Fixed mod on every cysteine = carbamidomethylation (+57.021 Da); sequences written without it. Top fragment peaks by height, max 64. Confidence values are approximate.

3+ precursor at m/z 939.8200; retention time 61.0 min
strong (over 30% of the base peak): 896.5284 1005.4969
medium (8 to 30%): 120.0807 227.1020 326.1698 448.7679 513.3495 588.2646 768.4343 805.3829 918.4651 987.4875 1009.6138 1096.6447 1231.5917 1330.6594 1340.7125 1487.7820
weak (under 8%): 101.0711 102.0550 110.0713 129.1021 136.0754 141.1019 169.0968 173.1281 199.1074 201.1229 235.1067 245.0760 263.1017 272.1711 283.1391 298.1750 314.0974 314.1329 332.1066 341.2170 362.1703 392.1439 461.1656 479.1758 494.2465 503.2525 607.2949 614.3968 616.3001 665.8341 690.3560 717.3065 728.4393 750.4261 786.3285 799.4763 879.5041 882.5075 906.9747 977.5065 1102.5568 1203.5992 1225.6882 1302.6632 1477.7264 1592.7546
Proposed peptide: RVTFGEDLSPEVFDESLPANTPLRK (confident)
Molecular formula: C125H197N33O41; Error: +1.3 ppm; Matched intensity: 93%; Measured neutral mass: 2816.438 Da; Stretches of unproven order: R1-E6, P22-K25
Identified fragments:
896.5284,y8
1005.4969,b9
1231.5917,b11
448.7679,y8²⁺
805.3829,b7
227.1020,PE internal
918.4651,b8
1330.6594,b12
1096.6447,y10
120.0807,b2-NH3²⁺
513.3495,y4
1340.7125,y12
326.1698,PEV internal
987.4875,b9-H2O
588.2646,PEVFD internal
1487.7820,y13
1009.6138,y9
1225.6882,y11
728.4393,y6
879.5041,y8-NH3
799.4763,y7
263.1017,FD internal
690.3560,b6
614.3968,y5
616.3001,b11²⁺
977.5065,a9
199.1074,TP internal
665.8341,b12²⁺
503.2525,b9²⁺
314.0974,DES-H2O internal
314.1329,SPE internal
169.0968,PA internal
906.9747,y16²⁺
245.0760,ED internal
141.1019,PA-CO internal
1477.7264,b13
392.1439,FDE internal
1592.7546,b14
129.1021,y1-H2O
298.1750,LSP internal
494.2465,b9-H2O²⁺
1302.6632,a12
479.1758,FDES internal
283.1391,PAN internal
235.1067,FD-CO internal
362.1703,VFD internal
1203.5992,a11
717.3065,PEVFDE internal
332.1066,DES internal
607.2949,b11-H2O²⁺
102.0550,immonium E
1102.5568,b10
201.1229,VT internal
173.1281,VT-CO internal

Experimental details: Sampled organism(s): Homo sapiens. The digest was prepared with trypsin. Peptides were fragmented with HCD.